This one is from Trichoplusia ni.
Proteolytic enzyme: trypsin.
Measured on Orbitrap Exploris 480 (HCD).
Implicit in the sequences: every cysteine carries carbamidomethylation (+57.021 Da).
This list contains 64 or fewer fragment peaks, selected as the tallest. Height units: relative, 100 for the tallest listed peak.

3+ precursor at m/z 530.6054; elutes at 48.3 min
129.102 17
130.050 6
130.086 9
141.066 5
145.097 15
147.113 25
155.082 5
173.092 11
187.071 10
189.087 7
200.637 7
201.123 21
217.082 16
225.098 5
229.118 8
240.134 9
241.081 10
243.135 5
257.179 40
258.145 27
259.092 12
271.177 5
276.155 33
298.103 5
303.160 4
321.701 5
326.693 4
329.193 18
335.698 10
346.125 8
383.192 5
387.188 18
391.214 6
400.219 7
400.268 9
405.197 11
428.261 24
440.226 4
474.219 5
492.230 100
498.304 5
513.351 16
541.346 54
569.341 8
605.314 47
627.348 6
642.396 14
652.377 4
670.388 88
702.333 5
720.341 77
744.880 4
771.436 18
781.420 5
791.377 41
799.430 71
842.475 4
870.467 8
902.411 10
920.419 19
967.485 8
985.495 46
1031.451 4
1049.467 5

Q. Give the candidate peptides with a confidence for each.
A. TARVLEEADISEEK (99%)

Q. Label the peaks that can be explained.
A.
129.102	y1-H2O
130.086	y1-NH3
145.097	a2
147.113	y1
155.082	b2-H2O
173.092	b2
187.071	internal-AD
189.087	internal-SE-CO
201.123	internal-IS
217.082	internal-SE
229.118	internal-DI
241.081	internal-EE-H2O
243.135	internal-LE
258.145	y2-H2O
259.092	internal-EE
271.177	b5++
276.155	y2
303.160	y5++
326.693	b6-H2O++
329.193	b3
335.698	b6++
346.125	internal-SEE
387.188	y3-H2O
391.214	b7-H2O++
400.219	b7++
400.268	a4
405.197	y3
428.261	b4
474.219	y4-H2O
492.230	y4
498.304	internal-RVLE
513.351	a5
541.346	b5
605.314	y5
642.396	a6
652.377	b6-H2O
670.388	b6
702.333	y6-H2O
720.341	y6
744.880	y13++
771.436	a7
781.420	b7-H2O
791.377	y7
799.430	b7
842.475	a8
870.467	b8
902.411	y8-H2O
920.419	y8
967.485	b9-H2O
985.495	b9
1031.451	y9-H2O
1049.467	y9

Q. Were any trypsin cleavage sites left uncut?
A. Missed after R3; count 1.

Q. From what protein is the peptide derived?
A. RNA-binding protein 25 (LOC113506776, A0A7E5WX46), residues 216 to 229.